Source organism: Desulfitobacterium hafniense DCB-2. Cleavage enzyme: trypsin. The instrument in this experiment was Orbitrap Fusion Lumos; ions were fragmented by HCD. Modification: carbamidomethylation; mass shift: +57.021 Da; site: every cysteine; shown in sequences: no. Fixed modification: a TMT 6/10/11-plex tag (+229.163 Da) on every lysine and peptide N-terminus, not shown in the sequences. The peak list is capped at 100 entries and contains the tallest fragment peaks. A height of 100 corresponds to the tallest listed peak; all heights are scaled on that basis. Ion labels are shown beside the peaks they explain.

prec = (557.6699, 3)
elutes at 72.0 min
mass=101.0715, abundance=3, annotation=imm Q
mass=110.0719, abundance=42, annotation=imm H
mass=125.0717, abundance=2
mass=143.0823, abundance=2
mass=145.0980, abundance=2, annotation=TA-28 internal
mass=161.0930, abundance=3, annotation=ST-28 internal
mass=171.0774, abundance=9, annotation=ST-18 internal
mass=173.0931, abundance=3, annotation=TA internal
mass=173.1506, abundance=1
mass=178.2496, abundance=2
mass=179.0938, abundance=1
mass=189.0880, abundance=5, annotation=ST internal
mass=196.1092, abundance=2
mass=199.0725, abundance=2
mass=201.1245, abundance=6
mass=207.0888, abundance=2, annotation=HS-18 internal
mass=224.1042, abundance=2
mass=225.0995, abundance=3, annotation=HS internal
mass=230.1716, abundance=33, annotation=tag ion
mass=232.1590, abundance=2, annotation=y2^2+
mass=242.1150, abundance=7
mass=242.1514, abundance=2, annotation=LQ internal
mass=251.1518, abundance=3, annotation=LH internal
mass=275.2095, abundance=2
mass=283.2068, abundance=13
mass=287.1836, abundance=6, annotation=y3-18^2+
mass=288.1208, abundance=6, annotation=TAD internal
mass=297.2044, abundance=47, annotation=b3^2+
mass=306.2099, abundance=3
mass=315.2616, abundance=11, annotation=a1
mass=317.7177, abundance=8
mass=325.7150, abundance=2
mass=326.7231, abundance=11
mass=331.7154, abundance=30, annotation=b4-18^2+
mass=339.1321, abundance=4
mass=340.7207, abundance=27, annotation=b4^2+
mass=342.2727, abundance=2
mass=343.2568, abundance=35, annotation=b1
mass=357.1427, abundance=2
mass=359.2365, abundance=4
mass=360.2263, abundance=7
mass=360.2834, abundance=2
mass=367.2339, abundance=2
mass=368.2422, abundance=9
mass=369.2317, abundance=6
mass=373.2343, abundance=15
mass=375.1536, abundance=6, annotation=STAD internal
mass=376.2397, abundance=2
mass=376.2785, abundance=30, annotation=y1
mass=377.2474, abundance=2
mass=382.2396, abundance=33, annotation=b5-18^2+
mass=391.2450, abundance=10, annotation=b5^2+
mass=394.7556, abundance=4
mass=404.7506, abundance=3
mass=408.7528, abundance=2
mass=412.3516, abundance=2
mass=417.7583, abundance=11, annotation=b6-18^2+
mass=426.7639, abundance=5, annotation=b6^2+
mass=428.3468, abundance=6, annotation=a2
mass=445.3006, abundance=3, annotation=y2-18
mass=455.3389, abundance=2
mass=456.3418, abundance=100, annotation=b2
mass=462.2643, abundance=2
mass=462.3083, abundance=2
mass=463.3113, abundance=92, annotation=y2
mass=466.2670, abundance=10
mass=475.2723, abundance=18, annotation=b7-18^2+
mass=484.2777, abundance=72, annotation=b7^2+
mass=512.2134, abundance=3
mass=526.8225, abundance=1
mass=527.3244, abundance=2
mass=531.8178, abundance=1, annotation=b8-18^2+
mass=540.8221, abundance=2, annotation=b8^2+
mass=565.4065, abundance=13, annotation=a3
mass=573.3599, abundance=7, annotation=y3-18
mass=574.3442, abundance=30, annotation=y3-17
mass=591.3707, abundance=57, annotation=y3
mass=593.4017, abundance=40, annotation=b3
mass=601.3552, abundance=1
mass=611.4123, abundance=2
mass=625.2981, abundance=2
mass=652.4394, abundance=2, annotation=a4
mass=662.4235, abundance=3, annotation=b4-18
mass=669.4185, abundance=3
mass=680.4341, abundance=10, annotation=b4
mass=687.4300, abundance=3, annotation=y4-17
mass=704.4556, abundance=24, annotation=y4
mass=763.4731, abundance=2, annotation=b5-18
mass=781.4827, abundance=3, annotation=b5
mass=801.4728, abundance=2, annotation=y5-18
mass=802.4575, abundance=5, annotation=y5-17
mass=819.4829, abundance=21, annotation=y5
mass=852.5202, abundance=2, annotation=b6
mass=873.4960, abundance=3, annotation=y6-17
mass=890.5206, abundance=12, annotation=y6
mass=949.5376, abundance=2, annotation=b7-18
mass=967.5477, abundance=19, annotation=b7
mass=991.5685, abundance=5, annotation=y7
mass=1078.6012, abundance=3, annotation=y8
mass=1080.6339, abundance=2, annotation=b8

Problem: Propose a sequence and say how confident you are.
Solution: ILHSTADLQSK (prob. 0.99)

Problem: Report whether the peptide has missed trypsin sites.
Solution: No missed sites.

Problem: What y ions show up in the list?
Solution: y1, y2, y3, y4, y5, y6, y7 and y8.